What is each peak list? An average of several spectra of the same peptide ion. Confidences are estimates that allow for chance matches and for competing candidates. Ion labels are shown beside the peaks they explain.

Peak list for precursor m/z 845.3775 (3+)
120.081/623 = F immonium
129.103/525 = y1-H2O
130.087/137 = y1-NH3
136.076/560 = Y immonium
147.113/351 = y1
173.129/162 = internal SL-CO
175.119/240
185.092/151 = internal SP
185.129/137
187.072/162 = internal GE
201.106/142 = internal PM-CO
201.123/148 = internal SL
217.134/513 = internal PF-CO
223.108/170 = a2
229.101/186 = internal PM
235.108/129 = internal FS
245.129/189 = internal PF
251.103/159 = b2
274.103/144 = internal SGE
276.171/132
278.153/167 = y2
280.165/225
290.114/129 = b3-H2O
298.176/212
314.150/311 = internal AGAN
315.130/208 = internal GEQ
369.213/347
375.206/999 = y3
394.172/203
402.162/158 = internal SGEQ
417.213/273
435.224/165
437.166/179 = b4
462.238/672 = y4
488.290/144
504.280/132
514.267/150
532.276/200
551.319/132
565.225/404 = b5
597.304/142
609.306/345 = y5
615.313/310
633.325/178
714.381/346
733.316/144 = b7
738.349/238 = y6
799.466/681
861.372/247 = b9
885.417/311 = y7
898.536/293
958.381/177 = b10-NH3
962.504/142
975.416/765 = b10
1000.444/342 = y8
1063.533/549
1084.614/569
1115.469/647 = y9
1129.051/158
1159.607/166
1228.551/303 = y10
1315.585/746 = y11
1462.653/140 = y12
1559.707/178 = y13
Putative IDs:
#1 YSGEQPAGANPFSLDDFEFSPMK (confidence 99%)
Modified residues: none | Chemical formula: C114H160N26O38S | Theoretical neutral mass: 2533.1108 Da | Matched intensity: 66% | Source protein: DNA translocase FtsK (ftsK, P46889) | Residues: 698-720 | Species: Escherichia coli | Order taken from the database: Y1-S2, G3-E4, P6-A7, G8-A9

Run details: Species sampled: Escherichia coli. Peptide fragmentation: HCD.